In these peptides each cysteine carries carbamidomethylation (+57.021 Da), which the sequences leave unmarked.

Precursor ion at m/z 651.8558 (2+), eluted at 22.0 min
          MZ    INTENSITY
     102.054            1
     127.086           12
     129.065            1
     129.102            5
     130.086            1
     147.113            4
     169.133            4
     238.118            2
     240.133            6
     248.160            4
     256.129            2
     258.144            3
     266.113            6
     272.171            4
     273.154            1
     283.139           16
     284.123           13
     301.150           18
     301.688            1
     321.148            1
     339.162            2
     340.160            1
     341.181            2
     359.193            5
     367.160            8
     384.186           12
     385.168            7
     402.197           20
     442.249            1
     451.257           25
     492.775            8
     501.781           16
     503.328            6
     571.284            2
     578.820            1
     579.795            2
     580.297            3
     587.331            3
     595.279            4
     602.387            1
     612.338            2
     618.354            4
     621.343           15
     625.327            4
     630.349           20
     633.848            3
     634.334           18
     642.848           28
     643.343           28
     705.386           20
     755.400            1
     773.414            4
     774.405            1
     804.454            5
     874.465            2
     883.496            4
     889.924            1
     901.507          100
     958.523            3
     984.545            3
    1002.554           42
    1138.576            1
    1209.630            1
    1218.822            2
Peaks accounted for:
m/z 147.113: y1 +K
m/z 248.160: y2 +T
m/z 503.328: y4 +RV
m/z 618.354: y5 +D
m/z 705.386: y6 +S
m/z 804.454: y7 +V
m/z 901.507: y8 +P
m/z 451.257: y8 2+
m/z 1002.554: y9 +T
m/z 501.781: y9 2+
m/z 301.150: b2 +(+43.01)-EK
m/z 402.197: b3 +T
m/z 129.102: y1-H2O
m/z 130.086: y1-NH3
m/z 883.496: y8-H2O
m/z 442.249: y8-H2O 2+
m/z 984.545: y9-H2O
m/z 492.775: y9-H2O 2+
m/z 283.139: b2-H2O
m/z 284.123: b2-NH3
m/z 384.186: b3-H2O
m/z 385.168: b3-NH3
m/z 1138.576: b10-H2O
m/z 273.154: a2
m/z 642.848: precursor-H2O 2+
m/z 643.343: precursor-NH3 2+
m/z 102.054: immonium E
Candidate sequences:
1. (+43.01)-EKTPVSDRVTK (confident, 98%)
Modifications: carbamylation on the N-terminus; Theoretical neutral mass: 1301.6939 Da; Precursor error: +2.4 ppm; Matched intensity: 72%; Backbone bonds with an ion: 8 of 10; Source protein: Albumin (ALB, P02768); Organism: Homo sapiens; Observed mass: 1301.697 Da; Order not shown by the fragments: E1-K2, R8-V9

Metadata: Species of origin: Homo sapiens. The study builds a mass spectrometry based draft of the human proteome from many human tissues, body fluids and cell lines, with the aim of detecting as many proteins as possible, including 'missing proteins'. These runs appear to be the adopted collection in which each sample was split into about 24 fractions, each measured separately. Precursors were fragmented using HCD.